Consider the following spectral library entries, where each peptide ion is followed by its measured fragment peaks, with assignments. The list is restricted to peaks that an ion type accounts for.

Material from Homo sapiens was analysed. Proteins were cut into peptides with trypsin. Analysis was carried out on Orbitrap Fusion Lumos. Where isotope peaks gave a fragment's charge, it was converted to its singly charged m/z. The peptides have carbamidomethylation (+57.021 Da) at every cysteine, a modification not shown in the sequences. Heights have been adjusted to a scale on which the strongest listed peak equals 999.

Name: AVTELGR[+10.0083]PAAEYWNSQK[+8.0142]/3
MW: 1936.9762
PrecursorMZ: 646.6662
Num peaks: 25
136.076 11 Imm-Y
143.118 160 a2
155.127 11 y1
171.113 72 b2
203.103 33 int. TE-CO
231.098 49 int. TE
272.161 20 b3
370.218 19 y3
383.193 17 b4-H2O
484.261 15 y4
670.341 35 y5
833.409 37 y6
1105.583 13 b11
1201.574 30 y10
1367.683 16 y11
1406.682 10 y12-H2O
1424.705 310 y12
1519.766 32 y13-H2O
1537.790 432 y13
1648.820 36 y14-H2O
1666.832 252 y14
1749.859 71 y15-H2O
1767.879 999 y15
1848.931 27 y16-H2O
1866.950 15 y16
Chance of being right: 99%